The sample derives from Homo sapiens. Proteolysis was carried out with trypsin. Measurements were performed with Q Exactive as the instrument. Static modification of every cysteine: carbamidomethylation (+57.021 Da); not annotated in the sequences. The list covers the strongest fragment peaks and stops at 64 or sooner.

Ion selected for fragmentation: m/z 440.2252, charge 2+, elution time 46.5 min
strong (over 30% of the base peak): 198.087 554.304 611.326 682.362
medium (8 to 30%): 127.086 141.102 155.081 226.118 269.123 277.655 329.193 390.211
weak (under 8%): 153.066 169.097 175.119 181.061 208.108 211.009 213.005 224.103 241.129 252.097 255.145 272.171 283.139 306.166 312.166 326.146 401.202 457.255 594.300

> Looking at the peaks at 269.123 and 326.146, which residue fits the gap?
The difference is 57.023, which corresponds to glycine (G), residue mass 57.021.

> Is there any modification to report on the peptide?
Yes, namely carbamylation on the N-terminus.

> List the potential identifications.
* (carb)-GPAGPQGPR (85%)

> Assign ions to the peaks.
int GP-CO	127.086
int PA-CO	141.102
int GP	155.081
int PA	169.097
y1	175.119
b2	198.087
int PQ	226.118
a3	241.129
y2-NH3	255.145
b3	269.123
y2	272.171
y5^2	277.655
int GPQ	283.139
y6^2	306.166
y3-NH3	312.166
b4	326.146
y3	329.193
y8^2	390.211
y4	457.255
y5	554.304
y6-NH3	594.300
y6	611.326
y7	682.362

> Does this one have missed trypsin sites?
No site was missed.

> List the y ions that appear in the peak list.
y1, y2, y3, y4, y5, y6, y7 and y8.